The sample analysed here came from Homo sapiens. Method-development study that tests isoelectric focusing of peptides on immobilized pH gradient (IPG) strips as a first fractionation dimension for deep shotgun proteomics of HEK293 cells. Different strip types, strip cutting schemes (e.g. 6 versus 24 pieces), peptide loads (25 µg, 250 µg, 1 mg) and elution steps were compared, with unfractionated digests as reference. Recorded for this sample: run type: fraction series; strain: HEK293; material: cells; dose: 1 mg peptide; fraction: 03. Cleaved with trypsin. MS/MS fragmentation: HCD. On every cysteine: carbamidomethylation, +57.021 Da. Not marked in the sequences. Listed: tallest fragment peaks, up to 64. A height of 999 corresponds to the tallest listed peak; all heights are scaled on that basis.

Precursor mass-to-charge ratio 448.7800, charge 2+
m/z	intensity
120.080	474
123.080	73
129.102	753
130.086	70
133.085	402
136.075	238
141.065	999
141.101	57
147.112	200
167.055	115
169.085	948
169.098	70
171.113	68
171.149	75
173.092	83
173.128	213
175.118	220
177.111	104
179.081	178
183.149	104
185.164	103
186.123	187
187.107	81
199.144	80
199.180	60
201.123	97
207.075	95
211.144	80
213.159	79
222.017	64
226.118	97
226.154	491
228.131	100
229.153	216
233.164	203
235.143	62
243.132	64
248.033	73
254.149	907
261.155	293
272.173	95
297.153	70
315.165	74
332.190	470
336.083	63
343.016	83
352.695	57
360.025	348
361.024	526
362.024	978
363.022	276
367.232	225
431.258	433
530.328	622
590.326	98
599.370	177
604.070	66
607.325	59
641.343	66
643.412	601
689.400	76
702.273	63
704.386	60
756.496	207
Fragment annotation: 129.102 = y1-H2O, 130.086 = y1-NH3, 141.065 = b1, 147.112 = y1, 226.154 = a2, 254.149 = b2, 261.155 = y2, 315.165 = y3-NH3, 332.190 = y3, 367.232 = b3, 431.258 = y4, 530.328 = y5, 643.412 = y6, 756.496 = y7
Leading candidate: [Carbamyl]-PLIVVANK, very high
Cleavages seen: 7 of 7
Protein: GTP-binding protein 4 (GTPBP4, Q9BZE4)
Species: Homo sapiens